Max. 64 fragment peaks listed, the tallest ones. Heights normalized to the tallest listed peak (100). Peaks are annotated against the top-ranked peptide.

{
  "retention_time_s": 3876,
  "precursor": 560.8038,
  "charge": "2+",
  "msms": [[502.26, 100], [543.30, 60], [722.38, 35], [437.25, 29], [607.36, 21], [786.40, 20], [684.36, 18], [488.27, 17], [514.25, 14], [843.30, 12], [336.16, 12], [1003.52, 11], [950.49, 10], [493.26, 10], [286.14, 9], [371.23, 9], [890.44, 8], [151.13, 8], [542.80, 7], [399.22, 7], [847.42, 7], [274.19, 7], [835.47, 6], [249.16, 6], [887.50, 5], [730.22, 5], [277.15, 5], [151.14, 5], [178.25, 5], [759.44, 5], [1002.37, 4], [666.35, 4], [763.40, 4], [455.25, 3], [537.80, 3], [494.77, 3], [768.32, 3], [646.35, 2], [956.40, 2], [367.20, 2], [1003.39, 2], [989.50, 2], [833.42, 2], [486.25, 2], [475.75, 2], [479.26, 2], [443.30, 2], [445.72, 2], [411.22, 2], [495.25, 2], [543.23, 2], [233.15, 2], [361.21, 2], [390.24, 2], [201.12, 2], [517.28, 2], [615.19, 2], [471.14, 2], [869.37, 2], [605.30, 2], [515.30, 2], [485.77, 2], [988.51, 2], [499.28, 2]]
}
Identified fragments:
mz,ion
274.19,y2+
437.25,y3+
607.36,y5+
722.38,y6+
835.47,y7+
950.49,y8+
475.75,y8++
286.14,b3+
399.22,b4+
514.25,b5+
684.36,b7+
847.42,b8+
1003.52,b9+
502.26,b9++
666.35,b7-H2O+
493.26,b9-H2O++
371.23,a4+
486.25,a5+
249.16,int IY-CO
277.15,int IY
Peptide call: GLDIDGIYRV 99%
Molecular formula: C50H81N13O16
Calculated monoisotopic mass: 1119.5924 Da
Precursor mass error: +0.6 ppm
Matched intensity: 57%
Bonds covered: 7 of 9
Organism: Homo sapiens
Residues whose order the peaks leave open: G1-L2, G6-I7

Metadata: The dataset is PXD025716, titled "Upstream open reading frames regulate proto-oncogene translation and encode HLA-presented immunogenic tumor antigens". Biological source: Homo sapiens. Sample details: material: CD34-enriched hematopoietic progenitor cells from mobilized blood; clinical group: benign (no hematological malignancy); extract: HLA class I peptides (W6/32 immunoaffinity); method: nano-LC-MS/MS, Orbitrap Fusion Lumos, CID, positive. The peptides under study were measured in the absence of a protease digestion step. Fragment ions were generated by CID.